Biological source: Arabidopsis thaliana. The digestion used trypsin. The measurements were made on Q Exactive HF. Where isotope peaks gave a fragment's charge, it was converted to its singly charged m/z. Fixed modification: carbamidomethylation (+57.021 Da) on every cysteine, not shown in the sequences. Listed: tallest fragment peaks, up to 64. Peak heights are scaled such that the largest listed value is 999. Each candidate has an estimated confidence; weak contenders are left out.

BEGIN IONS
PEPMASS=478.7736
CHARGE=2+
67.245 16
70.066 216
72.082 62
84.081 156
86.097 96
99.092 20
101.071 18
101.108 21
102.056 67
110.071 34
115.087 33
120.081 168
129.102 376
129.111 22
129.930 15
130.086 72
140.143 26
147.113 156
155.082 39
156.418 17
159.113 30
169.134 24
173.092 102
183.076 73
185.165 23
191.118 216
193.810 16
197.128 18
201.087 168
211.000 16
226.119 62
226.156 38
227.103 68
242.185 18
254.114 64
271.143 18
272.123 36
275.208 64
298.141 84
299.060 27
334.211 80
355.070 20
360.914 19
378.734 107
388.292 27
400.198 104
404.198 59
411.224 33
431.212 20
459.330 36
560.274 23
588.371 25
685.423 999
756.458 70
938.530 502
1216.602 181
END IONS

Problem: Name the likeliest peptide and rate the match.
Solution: EAAPEAIKK (very high, 99%)

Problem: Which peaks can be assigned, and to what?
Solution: 147.11 (y1), 275.21 (y2), 388.29 (y3), 459.33 (y4), 588.37 (y5), 685.42 (y6), 756.46 (y7), 378.73 (y7²⁺), 201.09 (b2), 272.12 (b3), 129.10 (y1-H2O), 130.09 (y1-NH3), 334.21 (y6-H2O²⁺), 183.08 (b2-H2O), 254.11 (b3-H2O), 102.06 (a1), 173.09 (a2), 227.10 (internal PE), 242.19 (internal IK), 298.14 (internal APE), 411.22 (internal PEAI), 70.07 (imm P), 84.08 (imm K-NH3), 86.10 (imm L/I), 101.11 (imm K)